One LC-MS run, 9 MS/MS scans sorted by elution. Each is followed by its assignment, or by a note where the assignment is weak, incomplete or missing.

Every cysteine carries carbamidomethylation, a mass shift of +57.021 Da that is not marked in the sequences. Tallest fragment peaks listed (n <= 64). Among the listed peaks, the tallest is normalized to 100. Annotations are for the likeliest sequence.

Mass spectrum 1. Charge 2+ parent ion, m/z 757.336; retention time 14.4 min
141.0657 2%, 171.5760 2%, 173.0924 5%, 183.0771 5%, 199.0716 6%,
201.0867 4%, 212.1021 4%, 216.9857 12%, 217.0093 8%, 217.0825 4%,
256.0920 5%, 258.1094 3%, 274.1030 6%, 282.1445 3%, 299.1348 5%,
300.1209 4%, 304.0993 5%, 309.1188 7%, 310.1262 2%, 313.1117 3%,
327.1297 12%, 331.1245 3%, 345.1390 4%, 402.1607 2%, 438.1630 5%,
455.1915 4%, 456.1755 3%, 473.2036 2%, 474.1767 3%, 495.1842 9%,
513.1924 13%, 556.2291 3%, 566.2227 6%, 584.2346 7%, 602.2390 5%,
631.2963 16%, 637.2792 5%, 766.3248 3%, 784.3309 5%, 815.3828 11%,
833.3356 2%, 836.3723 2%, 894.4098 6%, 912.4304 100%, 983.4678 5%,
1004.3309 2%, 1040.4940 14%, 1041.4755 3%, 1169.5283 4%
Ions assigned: y5+ (631.2963) | y7+ +P[+15.9949]A (815.3828) | y8+ +P (912.4304) | y9+ +A (983.4678) | y10+ +G (1040.4940) | y11+ +E (1169.5283) | b2+ +EA (201.0867) | b3+ +G (258.1094) | b4+ +S (345.1390) | b5+ +E (474.1767) | b7+ +GA (602.2390) | y8-H2O+ (894.4098) | b2-H2O+ (183.0771) | b4-H2O+ (327.1297) | b5-H2O+ (456.1755) | b6-H2O+ (513.1924) | b7-H2O+ (584.2346) | a2+ (173.0924) | int. SE-H2O (199.0716) | int. SE (217.0825) | int. GSE-H2O (256.0920) | int. GSE (274.1030) | int. APP[+15.9949] (282.1445) | int. GSEG (331.1245) | int. PP[+15.9949]APEE (637.2792)
Peptide: EAGSEGAPP[+15.9949]APEEEK
Confidence: 0.70
Other contenders: something unlisted (0.30)
Precursor neutral mass: 1512.657 Da

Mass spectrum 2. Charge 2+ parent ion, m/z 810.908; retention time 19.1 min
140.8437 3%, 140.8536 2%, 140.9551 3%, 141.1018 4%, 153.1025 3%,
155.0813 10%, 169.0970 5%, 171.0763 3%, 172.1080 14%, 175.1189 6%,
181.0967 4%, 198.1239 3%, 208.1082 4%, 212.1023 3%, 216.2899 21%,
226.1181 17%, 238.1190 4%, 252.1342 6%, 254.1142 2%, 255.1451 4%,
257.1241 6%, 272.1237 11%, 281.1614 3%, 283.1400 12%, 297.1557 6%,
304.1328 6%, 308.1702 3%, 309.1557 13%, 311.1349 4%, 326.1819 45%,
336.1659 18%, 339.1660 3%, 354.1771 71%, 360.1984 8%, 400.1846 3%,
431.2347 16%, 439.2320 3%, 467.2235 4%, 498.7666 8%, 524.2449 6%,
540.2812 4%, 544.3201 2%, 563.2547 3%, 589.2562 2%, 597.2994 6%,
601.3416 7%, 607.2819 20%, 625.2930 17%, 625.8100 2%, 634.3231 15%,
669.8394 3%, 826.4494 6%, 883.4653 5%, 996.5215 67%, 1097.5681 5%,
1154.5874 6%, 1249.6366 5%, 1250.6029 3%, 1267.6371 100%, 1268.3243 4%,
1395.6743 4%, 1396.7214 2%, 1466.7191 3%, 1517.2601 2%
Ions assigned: -
Peptide: none found
Precursor neutral mass: 1619.801 Da

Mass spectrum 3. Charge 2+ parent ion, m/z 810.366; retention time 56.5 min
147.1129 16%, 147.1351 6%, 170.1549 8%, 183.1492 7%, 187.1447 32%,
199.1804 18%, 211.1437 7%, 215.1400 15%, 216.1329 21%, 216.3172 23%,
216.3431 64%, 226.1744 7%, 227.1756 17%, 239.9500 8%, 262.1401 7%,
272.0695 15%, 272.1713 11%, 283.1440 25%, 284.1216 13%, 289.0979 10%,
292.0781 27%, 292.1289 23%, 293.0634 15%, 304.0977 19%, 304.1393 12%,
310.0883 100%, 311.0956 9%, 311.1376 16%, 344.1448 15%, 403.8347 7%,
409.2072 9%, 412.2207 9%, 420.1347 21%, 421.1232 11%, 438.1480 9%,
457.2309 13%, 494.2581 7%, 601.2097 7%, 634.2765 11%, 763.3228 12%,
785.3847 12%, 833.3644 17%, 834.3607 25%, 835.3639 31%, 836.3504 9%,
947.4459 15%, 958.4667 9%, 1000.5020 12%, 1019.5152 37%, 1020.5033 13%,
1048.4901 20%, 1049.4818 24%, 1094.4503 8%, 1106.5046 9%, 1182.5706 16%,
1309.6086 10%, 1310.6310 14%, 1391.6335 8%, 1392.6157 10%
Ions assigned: y2+ +CM (310.0883) | y3+ +Q (438.1480) | y4+ +Y (601.2097) | y9+ (1094.4503) | y11+ +SK (1309.6086) | b2+ +YF (311.1376) | b9+ (1019.5152) | b10+ +Y (1182.5706) | b11+ +Q (1310.6310) | y2-H2O+ (292.0781) | y3-H2O+ (420.1347) | y3-NH3+ (421.1232) | a2+ (283.1440) | int. PDA (284.1216) | int. PDAPI (494.2581)
Peptide: YFSKPDAPIYQCM
Confidence: 0.80
Other contenders: something unlisted (0.20)
Precursor neutral mass: 1618.717 Da

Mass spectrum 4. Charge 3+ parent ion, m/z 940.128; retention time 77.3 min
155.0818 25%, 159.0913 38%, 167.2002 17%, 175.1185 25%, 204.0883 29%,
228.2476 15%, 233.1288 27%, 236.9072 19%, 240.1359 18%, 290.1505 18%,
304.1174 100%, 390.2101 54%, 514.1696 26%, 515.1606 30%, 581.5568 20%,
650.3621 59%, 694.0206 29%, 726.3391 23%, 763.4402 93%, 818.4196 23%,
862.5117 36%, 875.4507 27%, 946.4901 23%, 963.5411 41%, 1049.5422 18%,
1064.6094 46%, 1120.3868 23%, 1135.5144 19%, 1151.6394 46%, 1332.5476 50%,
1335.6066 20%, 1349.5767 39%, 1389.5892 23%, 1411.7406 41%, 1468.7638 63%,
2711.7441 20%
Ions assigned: y1+ +R (175.1185) | y3+ +SQ (390.2101) | y5+ +FI (650.3621) | y6+ +L (763.4402) | y7+ +V (862.5117) | y9+ +TT (1064.6094) | y10+ +S (1151.6394) | y12+ +PY (1411.7406) | y13+ +G (1468.7638) | b12+ (1349.5767) | b4-H2O+ (514.1696) | b4-NH3+ (515.1606) | b12-NH3+ (1332.5476) | b13-NH3+ (1389.5892) | int. GP (155.0818)
Peptide: QCQDPAGHQDLVGPYSTTVLFISQR with an M+1 precursor
Confidence: 0.90
Calculated monoisotopic mass: 2816.3552 Da
Explained intensity: 54%
Cleavages seen: 9 of 24
Source protein: Fibronectin type-III domain-containing protein 3A (FNDC3A, A0A3Q1LW57)
Residues: 1185-1209
Precursor neutral mass: 2817.362 Da (M+1 peak)
Order not shown by the fragments: Q1-V12, P14-Y15, F21-I22, S23-Q24

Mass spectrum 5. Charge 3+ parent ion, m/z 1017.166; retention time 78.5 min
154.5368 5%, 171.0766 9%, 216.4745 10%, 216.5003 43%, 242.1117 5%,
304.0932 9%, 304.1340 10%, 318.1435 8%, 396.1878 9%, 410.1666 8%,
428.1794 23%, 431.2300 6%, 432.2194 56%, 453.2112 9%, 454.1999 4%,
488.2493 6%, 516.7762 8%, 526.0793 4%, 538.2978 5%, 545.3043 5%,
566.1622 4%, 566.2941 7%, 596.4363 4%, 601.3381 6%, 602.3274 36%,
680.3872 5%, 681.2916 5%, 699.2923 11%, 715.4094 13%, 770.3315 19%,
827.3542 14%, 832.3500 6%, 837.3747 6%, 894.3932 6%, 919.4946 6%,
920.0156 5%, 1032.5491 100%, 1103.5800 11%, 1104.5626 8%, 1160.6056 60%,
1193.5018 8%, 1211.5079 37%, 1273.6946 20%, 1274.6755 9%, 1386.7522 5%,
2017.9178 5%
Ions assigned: y4+ (432.2194) | y5+ +L (545.3043) | y6+ +G (602.3274) | y7+ +L (715.4094) | y9+ +GF (919.4946) | y10+ +P[+15.9949] (1032.5491) | y10++ (516.7762) | y11+ +A (1103.5800) | y12+ +G (1160.6056) | y13+ +L (1273.6946) | y14+ +L (1386.7522) | b3+ +GPS (242.1117) | b5+ +GE (428.1794) | b8+ +P[+15.9949]GT (699.2923) | b9+ +A (770.3315) | b10+ +G (827.3542) | b14+ (1211.5079) | b23+ (2017.9178) | b5-H2O+ (410.1666) | b8-H2O+ (681.2916) | b14-H2O+ (1193.5018) | int. P[+15.9949]G (171.0766) | int. P[+15.9949]GF (318.1435) | int. P[+15.9949]GPQ (396.1878) | int. P[+15.9949]GFL (431.2300) | int. P[+15.9949]GPQG (453.2112) | int. P[+15.9949]GFLG (488.2493) | int. P[+15.9949]GPQGL (566.2941) | int. P[+15.9949]GFLGL (601.3381)
Peptide: GPSGEP[+15.9949]GTAGP[+15.9949]P[+15.9949]GTP[+15.9949]GPQGLLGAP[+15.9949]GFLGLP[+15.9949]GSR
Confidence: 0.65
Other contenders: something unlisted (0.35)
Precursor neutral mass: 3048.476 Da

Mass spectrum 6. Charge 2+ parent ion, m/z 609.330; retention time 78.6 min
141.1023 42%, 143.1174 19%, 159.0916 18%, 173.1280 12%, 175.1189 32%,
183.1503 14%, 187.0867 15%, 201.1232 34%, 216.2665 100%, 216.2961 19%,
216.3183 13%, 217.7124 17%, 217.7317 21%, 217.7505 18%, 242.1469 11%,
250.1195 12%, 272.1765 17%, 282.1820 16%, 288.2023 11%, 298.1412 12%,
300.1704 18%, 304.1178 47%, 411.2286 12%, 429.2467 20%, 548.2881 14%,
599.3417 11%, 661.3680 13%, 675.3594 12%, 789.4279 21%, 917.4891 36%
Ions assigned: y1+ +R (175.1189) | y2+ +L (288.2023) | y4+ +ME (548.2881) | y5+ +L (661.3680) | y6+ +Q (789.4279) | y7+ +Q (917.4891) | b2+ +LW (300.1704) | a2+ (272.1765) | imm W (159.0916)
Peptide: LWQQLMELR with an M+1 precursor
Confidence: 0.99
Calculated monoisotopic mass: 1215.6434 Da
Explained intensity: 27%
Cleavages seen: 6 of 8
Source protein: Zinc finger CCCH-type and G-patch domain containing (TNFRSF6B, A0AAF6DME2)
Residues: 253-261
Precursor neutral mass: 1216.645 Da (M+1 peak)
Order not shown by the fragments: L1-W2, M6-E7

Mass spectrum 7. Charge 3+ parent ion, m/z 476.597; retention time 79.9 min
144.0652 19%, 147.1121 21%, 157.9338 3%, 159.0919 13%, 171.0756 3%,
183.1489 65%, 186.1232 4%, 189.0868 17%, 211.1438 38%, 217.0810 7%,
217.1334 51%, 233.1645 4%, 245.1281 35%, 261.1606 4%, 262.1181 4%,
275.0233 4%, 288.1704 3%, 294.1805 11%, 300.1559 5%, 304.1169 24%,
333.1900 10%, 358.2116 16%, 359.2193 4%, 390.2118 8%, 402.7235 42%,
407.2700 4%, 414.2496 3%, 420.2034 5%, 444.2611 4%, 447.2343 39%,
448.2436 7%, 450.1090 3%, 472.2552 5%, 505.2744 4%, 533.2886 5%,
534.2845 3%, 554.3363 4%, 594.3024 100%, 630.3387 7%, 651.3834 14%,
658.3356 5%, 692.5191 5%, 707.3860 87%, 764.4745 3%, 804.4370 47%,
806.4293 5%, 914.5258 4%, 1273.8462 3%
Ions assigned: y1+ +K (147.1121) | y2+ +F (294.1805) | y3+ +L (407.2700) | y4+ +F (554.3363) | y5+ +P (651.3834) | y6+ +L (764.4745) | b2+ +DT (217.0810) | a2+ (189.0868)
Peptide: DTFNGKLPFLFK with an M+1 precursor
Confidence: 0.90
Calculated monoisotopic mass: 1425.7656 Da
Explained intensity: 10%
Cleavages seen: 7 of 11
Source protein: Mannose-6-phosphate isomerase (MPI, Q3SZI0)
Residues: 88-99
Precursor neutral mass: 1426.769 Da (M+1 peak)
Order not shown by the fragments: D1-T2, F3-K6

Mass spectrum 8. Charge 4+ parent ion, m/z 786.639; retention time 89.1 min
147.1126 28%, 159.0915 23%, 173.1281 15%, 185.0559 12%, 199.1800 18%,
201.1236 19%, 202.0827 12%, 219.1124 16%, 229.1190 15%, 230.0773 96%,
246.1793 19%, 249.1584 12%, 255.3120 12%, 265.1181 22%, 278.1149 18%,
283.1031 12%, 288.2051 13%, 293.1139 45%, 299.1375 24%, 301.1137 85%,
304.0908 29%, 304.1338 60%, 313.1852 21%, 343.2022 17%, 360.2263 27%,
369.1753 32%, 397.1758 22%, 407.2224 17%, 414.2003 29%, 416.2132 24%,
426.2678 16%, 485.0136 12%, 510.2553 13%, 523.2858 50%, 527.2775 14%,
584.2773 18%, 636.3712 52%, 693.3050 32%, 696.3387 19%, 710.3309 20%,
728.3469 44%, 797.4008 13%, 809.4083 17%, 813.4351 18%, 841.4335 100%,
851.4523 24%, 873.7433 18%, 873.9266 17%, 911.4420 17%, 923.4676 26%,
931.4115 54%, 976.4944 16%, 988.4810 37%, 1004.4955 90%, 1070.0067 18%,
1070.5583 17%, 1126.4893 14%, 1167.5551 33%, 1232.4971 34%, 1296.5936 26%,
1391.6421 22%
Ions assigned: y1+ +K (147.1126) | y2+ +V (246.1793) | y3+ +N (360.2263) | y4+ +Y (523.2858) | y5+ +L (636.3712) | y7+ +SQ (851.4523) | y12+ (1391.6421) | y12++ (696.3387) | y14++ +IL (809.4083) | y15++ +E (873.9266) | y16++ +V (923.4676) | b7+ (728.3469) | b8+ +L (841.4335) | b9+ +Y (1004.4955) | b10+ +Y (1167.5551) | b10++ (584.2773) | b11+ +E (1296.5936) | b23+++ (873.7433) | y3-NH3+ (343.2022) | b7-H2O+ (710.3309) | a8+ (813.4351) | a9+ (976.4944) | int. SL-CO (173.1281) | int. SL (201.1236) | int. SN (202.0827) | int. EV (229.1190) | int. YE-CO (265.1181) | int. YN (278.1149) | int. YE (293.1139) | imm W (159.0915)
Peptide: GRWPGSSLYYEVEILSHDSNSQLYNVK with an M+2 precursor
Confidence: 0.99
Calculated monoisotopic mass: 3140.5203 Da
Explained intensity: 51%
Cleavages seen: 14 of 26
Source protein: Delta(14)-sterol reductase LBR (LBR, A0AAA9TNW6)
Residues: 32-58
Precursor neutral mass: 3142.527 Da (M+2 peak)
Order not shown by the fragments: G1-S7, S16-N20, S21-Q22

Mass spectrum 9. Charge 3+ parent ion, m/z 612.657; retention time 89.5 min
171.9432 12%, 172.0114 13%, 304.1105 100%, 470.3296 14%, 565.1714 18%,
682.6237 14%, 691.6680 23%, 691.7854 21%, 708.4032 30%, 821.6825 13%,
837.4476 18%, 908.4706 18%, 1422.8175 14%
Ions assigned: y6+ (708.4032) | y7+ +E (837.4476) | y8+ +A (908.4706)
Peptide: EAADQLLSVAEGSYLIR with an M+1 precursor
Confidence: 0.60
Other contenders: something unlisted (0.40)
Precursor neutral mass: 1834.949 Da (M+1 peak)

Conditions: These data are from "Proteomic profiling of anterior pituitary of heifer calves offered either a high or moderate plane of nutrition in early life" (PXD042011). The sample was obtained from Bos taurus. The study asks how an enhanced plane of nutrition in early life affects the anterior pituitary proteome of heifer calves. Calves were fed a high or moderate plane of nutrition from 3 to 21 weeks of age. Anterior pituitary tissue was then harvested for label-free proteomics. Sample conditions: material: anterior pituitary; time: 21 weeks of age. Digestion enzyme: trypsin. Acquired on Q Exactive HF with HCD.